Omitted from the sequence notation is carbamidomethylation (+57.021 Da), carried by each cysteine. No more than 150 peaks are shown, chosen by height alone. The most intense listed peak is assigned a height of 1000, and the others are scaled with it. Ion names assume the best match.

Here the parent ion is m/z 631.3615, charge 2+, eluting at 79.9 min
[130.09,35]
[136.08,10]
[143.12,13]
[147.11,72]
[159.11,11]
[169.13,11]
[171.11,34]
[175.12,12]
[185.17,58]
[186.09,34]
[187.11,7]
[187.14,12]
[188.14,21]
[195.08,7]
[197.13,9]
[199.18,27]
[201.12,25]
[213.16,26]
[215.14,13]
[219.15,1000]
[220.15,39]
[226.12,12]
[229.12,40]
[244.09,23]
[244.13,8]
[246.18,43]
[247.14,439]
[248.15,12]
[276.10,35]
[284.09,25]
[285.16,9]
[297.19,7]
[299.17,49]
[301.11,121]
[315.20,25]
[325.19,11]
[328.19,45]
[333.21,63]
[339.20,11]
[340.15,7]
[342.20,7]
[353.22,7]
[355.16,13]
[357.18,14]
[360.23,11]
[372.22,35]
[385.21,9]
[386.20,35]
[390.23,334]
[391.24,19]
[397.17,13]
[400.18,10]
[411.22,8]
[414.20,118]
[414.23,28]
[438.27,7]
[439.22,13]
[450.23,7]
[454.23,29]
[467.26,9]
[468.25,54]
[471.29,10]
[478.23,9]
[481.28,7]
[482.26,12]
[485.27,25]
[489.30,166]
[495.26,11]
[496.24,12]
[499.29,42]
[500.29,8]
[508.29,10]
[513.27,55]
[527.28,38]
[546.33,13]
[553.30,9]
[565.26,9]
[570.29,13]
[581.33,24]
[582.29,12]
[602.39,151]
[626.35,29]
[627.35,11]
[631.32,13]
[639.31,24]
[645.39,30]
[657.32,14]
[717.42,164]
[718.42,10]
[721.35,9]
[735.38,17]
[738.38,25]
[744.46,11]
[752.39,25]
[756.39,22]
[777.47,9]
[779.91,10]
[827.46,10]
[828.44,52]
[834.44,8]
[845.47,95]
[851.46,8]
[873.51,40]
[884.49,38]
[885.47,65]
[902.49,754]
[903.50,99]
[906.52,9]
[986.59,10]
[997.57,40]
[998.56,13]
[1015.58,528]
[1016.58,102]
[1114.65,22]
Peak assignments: 147.11 y1 +K, 246.18 y2 +V, 333.21 y3 +S, 390.23 y4 +G, 489.30 y5 +V, 602.39 y6 +L, 717.42 y7 +D, 845.47 y8 +Q, 902.49 y9 +G, 1015.58 y10 +I, 508.29 y10^2+, 1114.65 y11 +V, 247.14 b2 +FV, 360.23 b3 +I, 130.09 y1-NH3, 315.20 y3-H2O, 372.22 y4-H2O, 471.29 y5-H2O, 827.46 y8-H2O, 828.44 y8-NH3, 414.23 y8-H2O^2+, 884.49 y9-H2O, 885.47 y9-NH3, 997.57 y10-H2O, 499.29 y10-H2O^2+, 756.39 b7-NH3, 219.15 a2, 143.12 IG-CO internal, 159.11 SV-CO internal, 171.11 IG internal, 185.17 VI-CO internal, 186.09 GQ internal, 187.11 SV internal, 201.12 DL-CO internal, 213.16 VI internal, 226.12 VGS-H2O internal, 229.12 DL internal, 244.09 QD internal, 244.13 VGS internal, 299.17 IGQ internal, 301.11 GQD internal, 328.19 DLV internal, 357.18 QDL internal, 385.21 DLVG internal, 414.20 IGQD internal, 220.15 a2 iso1, 248.15 b2 iso1, 391.24 y4 iso1, 718.42 y7 iso1, 903.50 y9 iso1, 1016.58 y10 iso1
Leading candidate: FVIGQDLVGSVK 0.99
Modified residues: none; Error: +0.5 ppm; Explained intensity: 84%; Bonds covered: 11 of 11; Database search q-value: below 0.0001; From protein: Elongation factor Ts, mitochondrial (EFTS, A0A151TIT2); Organism: Cajanus cajan; Neutral mass: 1260.708 Da

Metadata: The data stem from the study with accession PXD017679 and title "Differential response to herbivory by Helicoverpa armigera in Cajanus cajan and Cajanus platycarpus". organism=Cajanus cajan. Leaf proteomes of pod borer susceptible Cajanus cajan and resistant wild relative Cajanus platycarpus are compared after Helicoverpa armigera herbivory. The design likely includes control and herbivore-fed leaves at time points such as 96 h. The sample: material: leaf. enzyme=trypsin. Mass spectrometer: Q Exactive HF.